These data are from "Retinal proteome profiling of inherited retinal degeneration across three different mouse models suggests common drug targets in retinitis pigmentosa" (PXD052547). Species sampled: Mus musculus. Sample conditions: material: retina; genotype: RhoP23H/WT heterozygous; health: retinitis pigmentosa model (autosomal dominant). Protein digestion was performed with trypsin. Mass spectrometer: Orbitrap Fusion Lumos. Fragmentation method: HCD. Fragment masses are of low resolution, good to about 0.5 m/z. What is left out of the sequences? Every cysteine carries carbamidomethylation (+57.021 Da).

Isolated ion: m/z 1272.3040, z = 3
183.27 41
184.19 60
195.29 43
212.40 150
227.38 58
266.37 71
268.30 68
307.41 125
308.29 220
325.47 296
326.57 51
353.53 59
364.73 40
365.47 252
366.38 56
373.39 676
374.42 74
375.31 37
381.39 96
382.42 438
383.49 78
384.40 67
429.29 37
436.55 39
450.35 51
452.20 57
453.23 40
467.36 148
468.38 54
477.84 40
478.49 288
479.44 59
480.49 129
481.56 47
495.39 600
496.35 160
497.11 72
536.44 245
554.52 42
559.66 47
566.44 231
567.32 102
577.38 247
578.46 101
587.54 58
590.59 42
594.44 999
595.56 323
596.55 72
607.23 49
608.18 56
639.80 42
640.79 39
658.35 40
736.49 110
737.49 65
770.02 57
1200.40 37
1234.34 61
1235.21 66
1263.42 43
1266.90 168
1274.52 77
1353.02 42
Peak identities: 373.39 is y3; 536.44 is y4; 736.49 is y6; 212.40 is b2; 325.47 is b3; 382.42 is b4; 495.39 is b5; 594.44 is b6; 195.29 is b2-17; 307.41 is b3-18; 308.29 is b3-17; 365.47 is b4-17; 478.49 is b5-17; 577.38 is b6-17; 184.19 is a2; 467.36 is a5; 566.44 is a6; 366.38 is b4-17 iso1; 374.42 is y3 iso1; 383.49 is b4 iso1; 479.44 is b5-17 iso1; 496.35 is b5 iso1; 578.46 is b6-17 iso1; 595.56 is b6 iso1; 737.49 is y6 iso1
Rank 1: NPLGLVPVLENSQGHLVTESVITCEYLDEAYPEK as its M+1 isotope - leaning